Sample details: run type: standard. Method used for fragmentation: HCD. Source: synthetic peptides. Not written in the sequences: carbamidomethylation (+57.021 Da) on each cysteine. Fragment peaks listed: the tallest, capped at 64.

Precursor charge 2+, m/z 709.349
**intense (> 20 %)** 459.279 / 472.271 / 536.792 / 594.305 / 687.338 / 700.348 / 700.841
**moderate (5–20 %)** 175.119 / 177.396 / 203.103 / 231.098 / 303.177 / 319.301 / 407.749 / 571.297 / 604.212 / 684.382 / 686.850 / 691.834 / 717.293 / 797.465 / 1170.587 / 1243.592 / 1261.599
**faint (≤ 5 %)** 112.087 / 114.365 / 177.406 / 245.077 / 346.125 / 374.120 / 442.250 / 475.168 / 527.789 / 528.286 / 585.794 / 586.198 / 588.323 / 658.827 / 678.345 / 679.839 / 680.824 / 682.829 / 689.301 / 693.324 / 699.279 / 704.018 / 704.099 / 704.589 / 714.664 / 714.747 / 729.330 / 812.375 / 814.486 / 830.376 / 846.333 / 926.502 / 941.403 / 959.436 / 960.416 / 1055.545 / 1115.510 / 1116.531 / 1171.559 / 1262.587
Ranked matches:
- TEDEELLERQR [firm]
PTMs: none
Elemental formula: C57H96N18O24
Theoretical neutral mass: 1416.6845 Da
Intensity explained: 73%
Precursor neutral mass: 1416.683 Da
Order not fixed by the main ion series: none
Annotation:
imm(R-NH3) 112.087
y1 175.119
a2 203.103
b2 231.098
int(ED) 245.077
y2 303.177
b3 346.125
int(EDE) 374.120
y6++ 407.749
y3-NH3 442.250
y3 459.279
y7++ 472.271
b4 475.168
y8-H2O++ 527.789
y8++ 536.792
y4-NH3 571.297
y9-NH3++ 585.794
b5-H2O 586.198
y4 588.323
y9++ 594.305
b5 604.212
y10++ 658.827
y5-NH3 684.382
a6 689.301
b6-H2O 699.279
precursor-H2O++ 700.348
precursor-NH3++ 700.841
b6 717.293
y6-NH3 797.465
b7-H2O 812.375
y6 814.486
b7 830.376
y7-NH3 926.502
b8-H2O 941.403
y8-NH3 1055.545
y9-NH3 1170.587
b10 1243.592